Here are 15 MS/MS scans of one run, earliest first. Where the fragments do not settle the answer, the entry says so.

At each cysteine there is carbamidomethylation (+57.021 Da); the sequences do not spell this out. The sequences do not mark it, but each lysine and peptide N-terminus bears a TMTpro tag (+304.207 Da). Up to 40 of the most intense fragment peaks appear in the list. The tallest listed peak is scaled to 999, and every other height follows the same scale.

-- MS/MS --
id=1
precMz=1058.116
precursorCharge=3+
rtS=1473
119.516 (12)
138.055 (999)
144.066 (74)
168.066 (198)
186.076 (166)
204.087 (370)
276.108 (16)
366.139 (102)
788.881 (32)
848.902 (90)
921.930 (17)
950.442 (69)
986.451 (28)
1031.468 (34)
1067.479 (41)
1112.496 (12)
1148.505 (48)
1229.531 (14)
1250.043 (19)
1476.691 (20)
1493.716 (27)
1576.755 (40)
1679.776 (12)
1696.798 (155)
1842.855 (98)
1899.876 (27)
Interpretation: unassigned

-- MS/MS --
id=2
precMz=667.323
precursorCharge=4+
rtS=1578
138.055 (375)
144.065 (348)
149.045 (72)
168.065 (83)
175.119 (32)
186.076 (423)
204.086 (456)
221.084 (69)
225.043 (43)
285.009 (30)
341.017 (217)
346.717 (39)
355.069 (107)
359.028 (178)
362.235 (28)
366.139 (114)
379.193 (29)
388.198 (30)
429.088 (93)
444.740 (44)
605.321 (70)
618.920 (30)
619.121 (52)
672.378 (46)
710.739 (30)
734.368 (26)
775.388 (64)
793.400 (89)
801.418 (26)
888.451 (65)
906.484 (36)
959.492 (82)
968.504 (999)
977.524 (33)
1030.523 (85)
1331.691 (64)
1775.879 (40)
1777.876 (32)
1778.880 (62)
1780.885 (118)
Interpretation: GQDSTIAASEQQVAAR with O-linked sugar of composition HexNAc2Hex2 (+730.264 Da); the site is not settled
Conf.: good
Fragment annotation: 138.055 oxonium HexNAc fragment, 144.065 oxonium HexNAc fragment, 168.065 oxonium HexNAc-2H2O, 175.119 y1, 186.076 oxonium HexNAc-H2O, 204.086 oxonium HexNAc, 362.235 b1, 366.139 oxonium HexHexNAc, 605.321 b3, 672.378 y6, 775.388 b5-H2O, 793.400 b5, 801.418 y7, 888.451 y8, 906.484 b6, 959.492 y9, 968.504 Y0(2+), 977.524 b7, 1030.523 y10, 1331.691 y13

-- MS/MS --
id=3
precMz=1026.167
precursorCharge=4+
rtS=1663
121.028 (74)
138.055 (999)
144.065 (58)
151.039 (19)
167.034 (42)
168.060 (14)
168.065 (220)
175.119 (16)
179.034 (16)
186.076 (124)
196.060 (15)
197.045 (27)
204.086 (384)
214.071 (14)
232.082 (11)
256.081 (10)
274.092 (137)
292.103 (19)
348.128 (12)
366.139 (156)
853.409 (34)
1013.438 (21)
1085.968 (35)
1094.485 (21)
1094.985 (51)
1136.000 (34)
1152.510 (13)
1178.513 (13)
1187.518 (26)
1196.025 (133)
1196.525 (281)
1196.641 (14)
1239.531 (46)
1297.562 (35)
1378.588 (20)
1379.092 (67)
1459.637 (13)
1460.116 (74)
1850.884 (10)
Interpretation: GPN[+1913.6770]CSEPECPGNCHLR
Conf.: good
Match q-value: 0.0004
Taxon: Homo sapiens
Fragment annotation: 138.055 oxonium HexNAc fragment, 144.065 oxonium HexNAc fragment, 168.065 oxonium HexNAc-2H2O, 175.119 y1, 186.076 oxonium HexNAc-H2O, 204.086 oxonium HexNAc, 274.092 oxonium NeuAc-H2O, 292.103 oxonium NeuAc, 366.139 oxonium HexHexNAc, 853.409 y7, 1013.438 y8, 1094.485 Y0(2+), 1094.985 Y0(2+)+i, 1196.025 Y1(2+), 1196.525 Y1(2+)+i, 1239.531 y10, 1297.562 Y2(2+), 1378.588 Y3(2+), 1459.637 Y4(2+)

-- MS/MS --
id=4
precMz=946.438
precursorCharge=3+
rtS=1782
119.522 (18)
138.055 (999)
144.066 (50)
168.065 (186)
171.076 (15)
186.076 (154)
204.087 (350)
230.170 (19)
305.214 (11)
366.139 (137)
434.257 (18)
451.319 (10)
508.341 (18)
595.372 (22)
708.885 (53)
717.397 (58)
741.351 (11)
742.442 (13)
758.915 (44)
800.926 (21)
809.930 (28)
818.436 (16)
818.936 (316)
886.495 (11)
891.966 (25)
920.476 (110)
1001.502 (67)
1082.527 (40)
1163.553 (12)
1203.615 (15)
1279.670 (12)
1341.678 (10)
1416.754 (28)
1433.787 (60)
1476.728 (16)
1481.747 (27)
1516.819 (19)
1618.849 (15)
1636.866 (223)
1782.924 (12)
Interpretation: EN[+1403.5073]GSFSGK
Conf.: good
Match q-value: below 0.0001
Taxon: Homo sapiens
Fragment annotation: 138.055 oxonium HexNAc fragment, 144.066 oxonium HexNAc fragment, 168.065 oxonium HexNAc-2H2O, 186.076 oxonium HexNAc-H2O, 204.087 oxonium HexNAc, 305.214 intact tag, 366.139 oxonium HexHexNAc, 434.257 b1, 451.319 y1, 508.341 y2, 595.372 y3, 717.397 Y0(2+), 742.442 y4, 818.936 Y1(2+), 886.495 y6, 891.966 Y1+Fuc(2+), 920.476 Y2(2+), 1001.502 Y3(2+), 1082.527 Y4(2+), 1163.553 Y5(2+), 1433.787 Y0, 1636.866 Y1, 1782.924 Y1+Fuc

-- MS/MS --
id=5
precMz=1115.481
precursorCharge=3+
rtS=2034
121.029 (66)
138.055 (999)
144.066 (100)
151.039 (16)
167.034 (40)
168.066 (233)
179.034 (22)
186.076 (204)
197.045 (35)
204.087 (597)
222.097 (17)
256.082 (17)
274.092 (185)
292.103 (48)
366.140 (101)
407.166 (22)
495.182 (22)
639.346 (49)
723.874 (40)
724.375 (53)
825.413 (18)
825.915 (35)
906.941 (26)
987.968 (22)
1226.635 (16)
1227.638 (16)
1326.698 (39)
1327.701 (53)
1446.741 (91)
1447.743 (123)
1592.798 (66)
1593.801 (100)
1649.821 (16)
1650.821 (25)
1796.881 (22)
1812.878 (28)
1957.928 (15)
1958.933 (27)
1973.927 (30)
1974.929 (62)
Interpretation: no peptide assigned

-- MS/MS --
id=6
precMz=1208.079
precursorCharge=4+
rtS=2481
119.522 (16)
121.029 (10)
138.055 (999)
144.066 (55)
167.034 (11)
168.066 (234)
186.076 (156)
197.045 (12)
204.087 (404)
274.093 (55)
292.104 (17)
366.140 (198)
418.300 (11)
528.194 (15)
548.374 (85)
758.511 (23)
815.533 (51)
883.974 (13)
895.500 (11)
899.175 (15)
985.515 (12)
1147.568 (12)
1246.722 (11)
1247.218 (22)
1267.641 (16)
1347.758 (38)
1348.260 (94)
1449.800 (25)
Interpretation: unassigned

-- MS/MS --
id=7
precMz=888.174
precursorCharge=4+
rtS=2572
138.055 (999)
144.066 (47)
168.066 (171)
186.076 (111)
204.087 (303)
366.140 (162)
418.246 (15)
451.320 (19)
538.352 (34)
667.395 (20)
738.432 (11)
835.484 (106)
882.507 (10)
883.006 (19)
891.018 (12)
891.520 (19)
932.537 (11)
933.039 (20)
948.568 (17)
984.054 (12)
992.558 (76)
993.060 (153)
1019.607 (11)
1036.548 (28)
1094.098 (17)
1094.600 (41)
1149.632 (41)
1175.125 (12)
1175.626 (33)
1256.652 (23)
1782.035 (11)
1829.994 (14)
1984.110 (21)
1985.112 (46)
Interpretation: NETLALPAESK carrying about 1769 Da of N-glycan of unsettled composition
Conf.: good
Fragment annotation: 138.055 oxonium HexNAc fragment, 144.066 oxonium HexNAc fragment, 168.066 oxonium HexNAc-2H2O, 186.076 oxonium HexNAc-H2O, 204.087 oxonium HexNAc, 366.140 oxonium HexHexNAc, 418.246 y5(2+), 451.320 y1, 538.352 y2, 667.395 y3, 738.432 y4, 835.484 y5, 891.018 Y0(2+), 891.520 Y0(2+)+i, 948.568 y6, 992.558 Y1(2+), 993.060 Y1(2+)+i, 1019.607 y7, 1094.098 Y2(2+), 1094.600 Y2(2+)+i, 1175.125 Y3(2+), 1175.626 Y3(2+)+i, 1984.110 Y1, 1985.112 Y1+i

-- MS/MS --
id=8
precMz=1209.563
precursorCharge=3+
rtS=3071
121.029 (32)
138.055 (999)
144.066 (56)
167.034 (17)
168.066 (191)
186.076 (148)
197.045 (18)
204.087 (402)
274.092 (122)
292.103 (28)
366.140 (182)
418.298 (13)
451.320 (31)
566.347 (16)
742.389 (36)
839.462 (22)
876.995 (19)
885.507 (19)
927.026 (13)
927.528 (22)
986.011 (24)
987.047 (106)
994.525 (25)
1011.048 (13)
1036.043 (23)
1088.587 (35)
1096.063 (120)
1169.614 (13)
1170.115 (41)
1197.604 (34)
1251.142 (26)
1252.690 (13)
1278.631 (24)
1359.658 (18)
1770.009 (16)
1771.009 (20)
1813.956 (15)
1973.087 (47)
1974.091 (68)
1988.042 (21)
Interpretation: NVTAQICIDK plus an N-glycan near 1857 Da; its composition is open
Conf.: good
Fragment annotation: 138.055 oxonium HexNAc fragment, 144.066 oxonium HexNAc fragment, 168.066 oxonium HexNAc-2H2O, 186.076 oxonium HexNAc-H2O, 204.087 oxonium HexNAc, 274.092 oxonium NeuAc-H2O, 292.103 oxonium NeuAc, 366.140 oxonium HexHexNAc, 451.320 y1, 566.347 y2, 839.462 y4, 885.507 Y0(2+), 987.047 Y1(2+), 1088.587 Y2(2+), 1169.614 Y3(2+), 1252.690 y8, 1770.009 Y0, 1771.009 Y0+i, 1973.087 Y1, 1974.091 Y1+i

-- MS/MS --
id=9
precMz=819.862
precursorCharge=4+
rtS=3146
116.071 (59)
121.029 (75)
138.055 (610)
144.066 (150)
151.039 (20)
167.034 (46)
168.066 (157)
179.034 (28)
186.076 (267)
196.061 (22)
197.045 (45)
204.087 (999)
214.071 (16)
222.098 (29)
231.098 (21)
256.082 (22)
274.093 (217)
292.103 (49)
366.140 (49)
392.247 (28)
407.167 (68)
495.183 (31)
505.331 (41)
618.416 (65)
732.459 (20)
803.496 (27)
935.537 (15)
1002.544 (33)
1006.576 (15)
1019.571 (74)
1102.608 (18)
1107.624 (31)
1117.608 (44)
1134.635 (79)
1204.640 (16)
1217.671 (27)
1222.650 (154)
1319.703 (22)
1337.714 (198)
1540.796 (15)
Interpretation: SIINATDP plus an N-glycan near 2142 Da; its composition is open
Conf.: good
Fragment annotation: 116.071 y1, 138.055 oxonium HexNAc fragment, 144.066 oxonium HexNAc fragment, 168.066 oxonium HexNAc-2H2O, 186.076 oxonium HexNAc-H2O, 204.087 oxonium HexNAc, 231.098 y2, 274.093 oxonium NeuAc-H2O, 292.103 oxonium NeuAc, 366.140 oxonium HexHexNAc, 392.247 b1, 505.331 b2, 618.416 b3, 732.459 b4, 803.496 b5, 1002.544 b7-NH3, 1019.571 b7, 1134.635 Y0, 1337.714 Y1, 1540.796 Y2

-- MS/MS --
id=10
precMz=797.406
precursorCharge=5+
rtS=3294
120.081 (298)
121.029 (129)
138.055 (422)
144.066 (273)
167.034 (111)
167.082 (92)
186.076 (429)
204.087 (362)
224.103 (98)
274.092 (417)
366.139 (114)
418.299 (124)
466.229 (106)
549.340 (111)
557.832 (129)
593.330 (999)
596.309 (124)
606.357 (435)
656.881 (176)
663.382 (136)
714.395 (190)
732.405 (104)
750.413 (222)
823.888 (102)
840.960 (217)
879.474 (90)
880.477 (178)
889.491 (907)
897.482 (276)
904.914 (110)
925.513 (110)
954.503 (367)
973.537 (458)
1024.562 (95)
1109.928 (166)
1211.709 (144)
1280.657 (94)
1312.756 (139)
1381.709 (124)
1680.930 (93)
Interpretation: no confident match

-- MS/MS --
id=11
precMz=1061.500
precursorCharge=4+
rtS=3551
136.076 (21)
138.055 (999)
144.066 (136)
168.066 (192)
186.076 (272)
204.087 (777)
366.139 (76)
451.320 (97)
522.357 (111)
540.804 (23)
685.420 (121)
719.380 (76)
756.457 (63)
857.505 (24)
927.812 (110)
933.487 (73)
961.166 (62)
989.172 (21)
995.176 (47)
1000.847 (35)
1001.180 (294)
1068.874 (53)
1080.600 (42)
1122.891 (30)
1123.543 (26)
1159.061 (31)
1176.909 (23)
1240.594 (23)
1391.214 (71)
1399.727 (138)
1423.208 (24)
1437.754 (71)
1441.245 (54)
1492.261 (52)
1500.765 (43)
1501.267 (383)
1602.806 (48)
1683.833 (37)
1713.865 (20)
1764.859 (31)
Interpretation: YELRVDLEDFENNTAYAK with an N-glycan of about 1445 Da, composition not settled
Conf.: good
Fragment annotation: 136.076 Y immonium, 138.055 oxonium HexNAc fragment, 144.066 oxonium HexNAc fragment, 168.066 oxonium HexNAc-2H2O, 186.076 oxonium HexNAc-H2O, 204.087 oxonium HexNAc, 366.139 oxonium HexHexNAc, 451.320 y1, 522.357 y2, 540.804 b6(2+), 685.420 y3, 719.380 b9(2+), 756.457 y4, 857.505 y5, 933.487 Y0(3+), 1001.180 Y1(3+), 1068.874 Y2(3+), 1080.600 b6, 1122.891 Y3(3+), 1176.909 Y4(3+), 1399.727 Y0(2+), 1437.754 b9, 1501.267 Y1(2+), 1602.806 Y2(2+), 1683.833 Y3(2+), 1713.865 b11, 1764.859 Y4(2+)

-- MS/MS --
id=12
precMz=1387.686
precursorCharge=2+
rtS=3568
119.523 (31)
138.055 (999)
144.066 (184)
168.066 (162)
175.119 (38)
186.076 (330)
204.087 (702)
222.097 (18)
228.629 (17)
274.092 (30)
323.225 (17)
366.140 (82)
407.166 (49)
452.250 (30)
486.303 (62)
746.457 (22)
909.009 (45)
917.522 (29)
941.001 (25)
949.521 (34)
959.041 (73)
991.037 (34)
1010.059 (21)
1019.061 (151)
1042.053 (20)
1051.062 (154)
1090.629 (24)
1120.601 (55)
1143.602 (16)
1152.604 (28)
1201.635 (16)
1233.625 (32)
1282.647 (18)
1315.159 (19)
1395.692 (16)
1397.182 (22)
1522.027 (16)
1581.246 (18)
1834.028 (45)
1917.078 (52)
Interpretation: M[+15.9949]IENGSLSFLPTLR carrying about 876 Da of N-glycan of unsettled composition
Conf.: good
Fragment annotation: 138.055 oxonium HexNAc fragment, 144.066 oxonium HexNAc fragment, 168.066 oxonium HexNAc-2H2O, 175.119 y1, 186.076 oxonium HexNAc-H2O, 204.087 oxonium HexNAc, 366.140 oxonium HexHexNAc, 452.250 b1, 486.303 y4, 746.457 y6, 949.521 Y0(2+), 1051.062 Y1(2+), 1090.629 y10, 1233.625 Y3(2+)

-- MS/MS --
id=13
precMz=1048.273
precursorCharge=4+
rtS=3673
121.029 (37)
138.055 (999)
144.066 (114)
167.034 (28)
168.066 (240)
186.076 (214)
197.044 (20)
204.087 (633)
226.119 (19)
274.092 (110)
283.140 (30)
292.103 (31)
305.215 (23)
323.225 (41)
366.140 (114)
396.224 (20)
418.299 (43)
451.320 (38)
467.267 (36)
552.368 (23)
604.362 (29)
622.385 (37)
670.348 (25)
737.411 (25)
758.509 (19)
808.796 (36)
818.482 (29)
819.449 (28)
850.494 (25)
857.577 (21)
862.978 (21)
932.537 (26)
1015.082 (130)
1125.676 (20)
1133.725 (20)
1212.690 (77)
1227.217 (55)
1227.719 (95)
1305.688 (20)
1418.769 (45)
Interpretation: LLQVVYLHSNNITK, glycosylated (about 1940 Da of glycan, composition uncertain)
Conf.: good
Fragment annotation: 138.055 oxonium HexNAc fragment, 144.066 oxonium HexNAc fragment, 168.066 oxonium HexNAc-2H2O, 186.076 oxonium HexNAc-H2O, 204.087 oxonium HexNAc, 305.215 intact tag, 366.140 oxonium HexHexNAc, 418.299 b1, 451.320 y1, 552.368 y2, 758.509 b4, 818.482 Y1(3+), 857.577 b5, 1125.676 Y0(2+), 1133.725 b7, 1227.217 Y1(2+), 1227.719 Y1(2+)+i

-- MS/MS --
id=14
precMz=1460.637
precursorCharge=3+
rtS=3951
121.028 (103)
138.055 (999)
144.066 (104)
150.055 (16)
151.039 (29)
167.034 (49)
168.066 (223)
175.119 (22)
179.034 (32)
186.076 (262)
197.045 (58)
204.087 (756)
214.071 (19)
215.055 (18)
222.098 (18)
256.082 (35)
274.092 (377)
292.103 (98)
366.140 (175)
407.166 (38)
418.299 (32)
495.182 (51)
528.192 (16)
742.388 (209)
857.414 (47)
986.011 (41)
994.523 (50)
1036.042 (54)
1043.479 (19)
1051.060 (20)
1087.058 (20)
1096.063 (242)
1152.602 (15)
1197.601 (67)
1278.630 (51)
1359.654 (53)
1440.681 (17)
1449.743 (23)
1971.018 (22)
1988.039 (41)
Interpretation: LANLTQGEDQYYLR, glycosylated (about 2392 Da of glycan, composition uncertain)
Conf.: good
Fragment annotation: 138.055 oxonium HexNAc fragment, 144.066 oxonium HexNAc fragment, 168.066 oxonium HexNAc-2H2O, 175.119 y1, 186.076 oxonium HexNAc-H2O, 204.087 oxonium HexNAc, 274.092 oxonium NeuAc-H2O, 292.103 oxonium NeuAc, 366.140 oxonium HexHexNAc, 418.299 b1, 528.192 oxonium Hex2HexNAc, 742.388 y5, 857.414 y6, 994.523 Y0(2+), 1043.479 y8, 1096.063 Y1(2+), 1197.601 Y2(2+), 1278.630 Y3(2+), 1359.654 Y4(2+), 1440.681 Y5(2+), 1988.039 Y0

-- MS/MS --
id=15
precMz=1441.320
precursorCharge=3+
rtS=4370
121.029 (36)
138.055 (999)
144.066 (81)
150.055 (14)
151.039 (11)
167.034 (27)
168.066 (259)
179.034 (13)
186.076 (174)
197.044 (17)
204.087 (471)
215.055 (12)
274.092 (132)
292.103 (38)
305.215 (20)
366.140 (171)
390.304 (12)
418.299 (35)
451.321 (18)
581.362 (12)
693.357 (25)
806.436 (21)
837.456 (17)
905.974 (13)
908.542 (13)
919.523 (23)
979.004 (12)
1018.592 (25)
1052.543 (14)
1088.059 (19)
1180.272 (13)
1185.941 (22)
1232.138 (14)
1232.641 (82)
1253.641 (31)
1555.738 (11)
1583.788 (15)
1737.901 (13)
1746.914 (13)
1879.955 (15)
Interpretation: unassigned

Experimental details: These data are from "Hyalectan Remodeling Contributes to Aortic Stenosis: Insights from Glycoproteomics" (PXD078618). Species of origin: Homo sapiens. Recorded for this sample: material: aortic valve leaflet; extract: guanidine HCl extract, glycopeptide enriched (HILIC-Z); multiplexed groups: control valve, noncalcified and calcified regions of diseased valve, pooled reference. The protease used was trypsin. Data were collected with HCD fragmentation on Orbitrap Ascend.